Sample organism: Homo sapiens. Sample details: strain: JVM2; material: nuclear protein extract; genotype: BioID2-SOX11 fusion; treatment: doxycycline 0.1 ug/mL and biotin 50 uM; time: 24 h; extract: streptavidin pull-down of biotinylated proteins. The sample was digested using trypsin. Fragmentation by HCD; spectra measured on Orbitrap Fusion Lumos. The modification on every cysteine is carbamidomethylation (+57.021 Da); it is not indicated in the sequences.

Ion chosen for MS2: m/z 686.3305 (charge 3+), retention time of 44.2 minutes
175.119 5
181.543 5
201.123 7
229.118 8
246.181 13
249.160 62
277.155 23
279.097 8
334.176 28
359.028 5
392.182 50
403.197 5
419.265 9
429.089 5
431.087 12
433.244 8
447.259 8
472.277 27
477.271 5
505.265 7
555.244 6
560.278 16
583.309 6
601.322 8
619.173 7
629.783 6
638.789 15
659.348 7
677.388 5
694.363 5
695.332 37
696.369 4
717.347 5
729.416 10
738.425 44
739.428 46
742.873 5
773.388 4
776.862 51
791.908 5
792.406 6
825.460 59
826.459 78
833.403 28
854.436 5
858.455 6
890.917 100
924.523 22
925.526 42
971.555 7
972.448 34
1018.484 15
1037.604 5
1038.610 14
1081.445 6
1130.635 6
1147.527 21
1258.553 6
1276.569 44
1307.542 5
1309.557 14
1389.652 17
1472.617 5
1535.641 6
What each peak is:
| m/z | ion |
|---|---|
| 246.181 | y2 +VK |
| 472.277 | y4 +PE |
| 601.322 | y5 +E |
| 729.416 | y6 +K |
| 858.455 | y7 +E |
| 1018.484 | y8 +C |
| 1147.527 | y9 +E |
| 1276.569 | y10 +E |
| 638.789 | y10 2+ |
| 1389.652 | y11 +I |
| 695.332 | y11 2+ |
| 776.862 | y12 2+ +Y |
| 833.403 | y13 2+ +L |
| 890.917 | y14 2+ +D |
| 972.448 | y15 2+ +Y |
| 277.155 | b2 +LY |
| 392.182 | b3 +D |
| 505.265 | b4 +L |
| 583.309 | y5-H2O |
| 1258.553 | y10-H2O |
| 629.783 | y10-H2O 2+ |
| 249.160 | a2 |
| 477.271 | a4 |
| 201.123 | internal-DL-CO |
| 229.118 | internal-DL |
| 279.097 | internal-YD |
| 555.244 | internal-YDLY |
Rank 1: LYDLYIEECEKEPEVK
Est. probability: 99%
Other possibilities: n/a
Modifications: only the fixed ones | Theoretical neutral mass: 2055.9711 Da | Precursor mass error: -0.7 ppm | Bond coverage: 13 of 15 | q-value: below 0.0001 | Source protein: Transcription factor SPT20 homolog (SUPT20H, Q8NEM7) | Precursor neutral mass: 2055.970 Da | Stretches of unproven order: P13-E14, V15-K16
Likely also present: LGYLVSPPQQIR (2+, m/z 685.89): y1 175.119, b3 334.176, b4 447.259, y6 738.425, y7 825.460, y8 924.523, y9 1037.604